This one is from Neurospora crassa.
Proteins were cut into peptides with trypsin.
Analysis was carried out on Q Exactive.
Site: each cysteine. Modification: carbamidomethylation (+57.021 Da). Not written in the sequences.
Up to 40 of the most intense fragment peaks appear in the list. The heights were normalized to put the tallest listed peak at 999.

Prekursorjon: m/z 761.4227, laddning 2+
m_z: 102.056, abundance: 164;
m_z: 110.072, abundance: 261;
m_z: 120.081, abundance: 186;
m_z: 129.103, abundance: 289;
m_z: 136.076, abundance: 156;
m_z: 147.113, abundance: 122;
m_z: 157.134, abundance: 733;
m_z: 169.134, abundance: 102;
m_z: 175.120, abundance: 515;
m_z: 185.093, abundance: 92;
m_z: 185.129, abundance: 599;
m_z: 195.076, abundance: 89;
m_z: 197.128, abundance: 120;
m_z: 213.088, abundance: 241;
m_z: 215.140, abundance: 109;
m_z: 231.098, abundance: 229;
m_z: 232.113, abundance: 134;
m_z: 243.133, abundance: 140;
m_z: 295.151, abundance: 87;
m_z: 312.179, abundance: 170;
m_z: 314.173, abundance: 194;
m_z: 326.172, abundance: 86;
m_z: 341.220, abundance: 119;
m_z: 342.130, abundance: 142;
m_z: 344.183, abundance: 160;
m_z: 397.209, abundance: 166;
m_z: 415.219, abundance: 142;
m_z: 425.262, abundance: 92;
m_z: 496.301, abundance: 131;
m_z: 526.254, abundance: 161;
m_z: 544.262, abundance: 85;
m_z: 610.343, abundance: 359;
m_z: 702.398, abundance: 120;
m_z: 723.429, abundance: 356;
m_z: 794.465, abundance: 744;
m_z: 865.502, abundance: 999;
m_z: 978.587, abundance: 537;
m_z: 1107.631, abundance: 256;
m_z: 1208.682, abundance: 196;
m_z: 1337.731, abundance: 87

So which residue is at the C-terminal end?
Arginine [R].

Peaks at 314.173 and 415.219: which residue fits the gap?
gap=101.046; residue=threonine (T); residue mass=101.048

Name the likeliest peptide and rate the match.
ALETELAALNALHR
Probability correct: 99%

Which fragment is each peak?
- 175.120: y1+ +R
- 312.179: y2+ +H
- 425.262: y3+ +L
- 496.301: y4+ +A
- 610.343: y5+ +N
- 723.429: y6+ +L
- 794.465: y7+ +A
- 865.502: y8+ +A
- 978.587: y9+ +L
- 1107.631: y10+ +E
- 1208.682: y11+ +T
- 1337.731: y12+ +E
- 185.129: b2+ +AL
- 314.173: b3+ +E
- 415.219: b4+ +T
- 544.262: b5+ +E
- 295.151: y2-NH3+
- 397.209: b4-H2O+
- 526.254: b5-H2O+
- 157.134: a2+
- 213.088: ET-H2O internal
- 215.140: LE-CO internal
- 231.098: ET internal
- 243.133: LE internal
- 326.172: LET-H2O internal
- 344.183: LET internal
- 102.056: imm(E)
- 110.072: imm(H)

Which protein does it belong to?
F-box domain-containing protein (NCU07746, Q7S1T2), residues 38 to 51.

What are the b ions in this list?
b2, b3, b4 and b5.

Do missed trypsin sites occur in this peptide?
No missed cleavages.